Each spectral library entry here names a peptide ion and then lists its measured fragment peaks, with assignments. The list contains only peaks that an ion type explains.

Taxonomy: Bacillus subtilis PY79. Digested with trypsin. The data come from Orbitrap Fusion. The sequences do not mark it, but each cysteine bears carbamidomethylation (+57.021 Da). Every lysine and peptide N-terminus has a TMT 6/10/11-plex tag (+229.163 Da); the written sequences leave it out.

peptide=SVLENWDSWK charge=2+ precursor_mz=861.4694
```text
230.17,100 (tag ion)
289.21,10 (a1)
317.20,34 (b1)
376.28,49 (y1)
388.28,16 (a2)
398.26,4 (b2-H2O)
416.27,33 (b2)
501.36,5 (a3)
529.36,22 (b3)
562.36,16 (y2)
630.40,6 (a4)
649.39,33 (y3)
658.40,28 (b4)
744.45,4 (a5)
764.42,11 (y4)
772.44,20 (b5)
930.52,7 (a6)
950.50,8 (y5)
958.52,4 (b6)
1056.52,4 (b7-NH3)
1064.54,10 (y6)
1073.55,26 (b7)
1160.58,5 (b8)
1193.58,5 (y7)
1306.67,6 (y8)
```
Probability correct: 0.99

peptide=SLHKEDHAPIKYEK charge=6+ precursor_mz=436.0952
```text
110.07,27 (H immonium)
136.08,10 (Y immonium)
230.17,43 (tag ion)
317.20,6 (b1)
376.28,16 (y1)
402.29,3 (a2)
430.29,11 (b2)
471.35,1 (int IK)
487.31,4 (y2-H2O)
505.32,9 (y2)
539.35,3 (a3)
567.35,7 (b3)
568.40,4 (int PIK)
602.34,4 (int KED)
668.38,7 (y3)
739.40,4 (int HKED)
896.61,3 (a4)
924.60,13 (b4)
1007.63,2 (y4-H2O)
1025.64,24 (y4)
1053.65,17 (b5)
1138.73,4 (y5)
1150.66,3 (b6-H2O)
1168.67,100 (b6)
1235.78,5 (y6)
1277.74,49 (a7)
1287.72,8 (b7-H2O)
1305.74,33 (b7)
1376.77,7 (b8)
```
Probability correct: 0.99

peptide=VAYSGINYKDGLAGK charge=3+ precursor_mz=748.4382
```text
136.08,4 (Y immonium)
230.17,100 (tag ion)
301.24,24 (a1)
329.24,29 (b1)
372.28,5 (a2)
376.28,16 (y1)
400.28,25 (b2)
433.30,19 (y2)
504.34,14 (y3)
535.35,6 (a3)
563.34,15 (b3)
617.42,5 (y4)
650.37,10 (b4)
674.44,82 (y5)
707.39,19 (b5)
750.40,5 (int NYKD)
772.44,4 (y6-NH3)
789.47,31 (y6)
792.49,8 (a6)
820.48,12 (b6)
906.53,6 (a7)
934.52,17 (b7)
1069.59,5 (a8)
1097.59,8 (b8)
1309.79,5 (y8)
1423.83,7 (y9)
1426.85,6 (a9)
1454.85,13 (b9)
1569.87,59 (b10)
1593.94,6 (y11)
1626.89,6 (b11)
1680.97,6 (y12)
1844.04,6 (y13)
1915.07,12 (y14)
```
Probability correct: 0.99